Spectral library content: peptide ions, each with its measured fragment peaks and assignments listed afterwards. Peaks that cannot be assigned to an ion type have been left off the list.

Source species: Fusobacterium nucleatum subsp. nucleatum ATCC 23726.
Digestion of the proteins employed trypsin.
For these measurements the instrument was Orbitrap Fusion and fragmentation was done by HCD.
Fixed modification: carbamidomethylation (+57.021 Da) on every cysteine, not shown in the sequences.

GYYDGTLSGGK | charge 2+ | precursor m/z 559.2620
* 129.10 : 166 y1-H2O
* 130.09 : 74 y1-NH3
* 136.08 : 999 Imm-Y
* 141.07 : 39 internal GT-H2O
* 147.11 : 154 y1
* 159.08 : 73 internal GT
* 193.10 : 607 a2
* 204.13 : 45 y2
* 221.09 : 55 b2
* 243.15 : 47 y3-H2O
* 251.10 : 39 internal YD-CO
* 258.15 : 107 internal LSG
* 261.16 : 131 y3
* 274.10 : 35 internal DGT
* 279.10 : 44 internal YD
* 348.19 : 238 y4
* 359.19 : 43 internal GTLS
* 387.19 : 76 internal DGTL
* 461.27 : 95 y5
* 601.33 : 33 y7-H2O
* 619.34 : 212 y7
* 716.35 : 32 y8-H2O
* 734.37 : 227 y8
* 897.43 : 157 y9
ID confidence: 99%